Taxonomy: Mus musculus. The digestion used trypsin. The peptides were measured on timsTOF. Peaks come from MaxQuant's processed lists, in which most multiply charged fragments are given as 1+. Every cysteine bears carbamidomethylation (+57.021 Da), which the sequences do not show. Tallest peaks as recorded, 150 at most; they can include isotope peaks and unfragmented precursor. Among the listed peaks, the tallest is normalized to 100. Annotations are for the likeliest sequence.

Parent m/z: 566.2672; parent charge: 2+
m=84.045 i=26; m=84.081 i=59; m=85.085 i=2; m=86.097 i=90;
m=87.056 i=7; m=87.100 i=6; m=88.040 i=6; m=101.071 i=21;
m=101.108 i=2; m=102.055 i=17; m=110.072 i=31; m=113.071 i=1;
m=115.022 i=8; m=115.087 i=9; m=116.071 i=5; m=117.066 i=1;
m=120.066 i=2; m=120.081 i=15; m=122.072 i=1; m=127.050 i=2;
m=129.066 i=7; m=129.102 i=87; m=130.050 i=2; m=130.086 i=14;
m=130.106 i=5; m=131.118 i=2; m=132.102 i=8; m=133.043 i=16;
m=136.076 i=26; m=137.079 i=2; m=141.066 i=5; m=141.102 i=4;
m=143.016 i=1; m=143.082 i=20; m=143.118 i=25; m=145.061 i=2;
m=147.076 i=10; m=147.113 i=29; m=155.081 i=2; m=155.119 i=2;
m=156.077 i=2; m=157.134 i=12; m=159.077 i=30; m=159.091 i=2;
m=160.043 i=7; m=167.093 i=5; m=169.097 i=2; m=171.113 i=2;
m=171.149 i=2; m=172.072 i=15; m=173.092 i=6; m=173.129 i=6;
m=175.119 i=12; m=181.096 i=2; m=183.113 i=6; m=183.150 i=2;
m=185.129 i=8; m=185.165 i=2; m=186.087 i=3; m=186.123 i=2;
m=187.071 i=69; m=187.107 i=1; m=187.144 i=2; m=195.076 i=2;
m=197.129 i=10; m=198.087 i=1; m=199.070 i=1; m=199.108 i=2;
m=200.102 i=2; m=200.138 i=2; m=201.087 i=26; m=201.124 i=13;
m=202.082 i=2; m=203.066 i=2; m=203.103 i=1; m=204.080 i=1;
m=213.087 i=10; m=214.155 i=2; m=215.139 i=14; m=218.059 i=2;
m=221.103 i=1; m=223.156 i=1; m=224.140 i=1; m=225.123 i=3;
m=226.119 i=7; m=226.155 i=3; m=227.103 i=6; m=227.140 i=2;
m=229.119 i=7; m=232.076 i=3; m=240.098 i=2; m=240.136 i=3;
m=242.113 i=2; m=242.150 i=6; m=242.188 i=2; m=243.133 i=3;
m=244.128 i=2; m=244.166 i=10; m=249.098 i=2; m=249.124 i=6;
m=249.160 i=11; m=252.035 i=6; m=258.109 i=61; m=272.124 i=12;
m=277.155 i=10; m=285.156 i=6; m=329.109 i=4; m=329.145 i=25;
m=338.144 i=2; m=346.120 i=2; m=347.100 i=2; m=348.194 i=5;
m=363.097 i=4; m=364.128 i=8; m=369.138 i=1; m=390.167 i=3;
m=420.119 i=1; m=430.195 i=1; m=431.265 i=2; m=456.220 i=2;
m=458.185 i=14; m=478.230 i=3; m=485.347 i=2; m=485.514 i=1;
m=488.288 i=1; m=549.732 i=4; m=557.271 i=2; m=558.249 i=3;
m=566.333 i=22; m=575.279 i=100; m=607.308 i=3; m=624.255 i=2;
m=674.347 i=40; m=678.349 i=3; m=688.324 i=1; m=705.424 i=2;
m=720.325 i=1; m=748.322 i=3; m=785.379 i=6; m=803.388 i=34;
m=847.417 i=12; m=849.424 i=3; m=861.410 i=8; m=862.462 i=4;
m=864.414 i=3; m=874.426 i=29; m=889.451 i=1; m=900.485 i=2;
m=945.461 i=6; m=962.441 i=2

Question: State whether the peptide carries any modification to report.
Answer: Modifications to report: none.

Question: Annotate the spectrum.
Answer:
  84.045 imm(E-H2O)
  88.040 a1
  102.055 y1-H2O
  120.066 y1
  159.077 a2
  187.071 b2
  240.098 b3-H2O
  258.109 b3
  272.124 internal-AAE
  329.145 b4
  430.195 a5
  456.220 internal-PSRD
  458.185 b5
  478.230 y4
  558.249 y5-NH3
  575.279 y5
  674.347 y6
  785.379 y7-H2O
  803.388 y7
  874.426 y8
  945.461 y9

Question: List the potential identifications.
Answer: DAAAEVPSRDT [confident]